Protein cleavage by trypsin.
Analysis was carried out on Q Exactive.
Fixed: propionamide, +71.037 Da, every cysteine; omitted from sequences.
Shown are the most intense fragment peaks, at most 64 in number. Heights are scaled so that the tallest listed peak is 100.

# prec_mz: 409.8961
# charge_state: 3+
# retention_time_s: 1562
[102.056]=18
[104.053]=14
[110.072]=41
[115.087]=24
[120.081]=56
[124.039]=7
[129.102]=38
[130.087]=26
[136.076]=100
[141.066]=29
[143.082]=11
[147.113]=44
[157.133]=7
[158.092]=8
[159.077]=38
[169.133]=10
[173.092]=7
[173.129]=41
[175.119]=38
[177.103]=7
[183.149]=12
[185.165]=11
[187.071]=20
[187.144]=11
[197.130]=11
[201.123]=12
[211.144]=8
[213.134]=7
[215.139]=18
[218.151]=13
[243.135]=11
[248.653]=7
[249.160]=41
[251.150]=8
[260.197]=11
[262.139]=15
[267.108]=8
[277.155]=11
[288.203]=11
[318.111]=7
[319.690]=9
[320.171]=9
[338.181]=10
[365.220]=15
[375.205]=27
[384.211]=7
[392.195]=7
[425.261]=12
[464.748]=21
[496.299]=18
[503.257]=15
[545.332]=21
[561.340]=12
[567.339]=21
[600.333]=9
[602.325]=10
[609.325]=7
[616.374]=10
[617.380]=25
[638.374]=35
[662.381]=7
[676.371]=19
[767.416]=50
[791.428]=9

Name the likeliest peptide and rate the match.
VSLHETPVFAK 99%

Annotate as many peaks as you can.
ion	m/z
immonium E	102.056
immonium H	110.072
immonium F	120.081
y1-H2O	129.102
y1-NH3	130.087
y1	147.113
y2-NH3	201.123
y2	218.151
SLH-H2O internal	320.171
SLH internal	338.181
y3	365.220
y8++	464.748
y5	561.340
y6	662.381
y7	791.428
Probable co-eluting peptide: GEYIEAAAHLR/3 at m/z 410.55, with y1 175.119, b2 187.071, y2 288.203, y3 425.261, y4 496.299, y5 567.339, y6 638.374, y7 767.416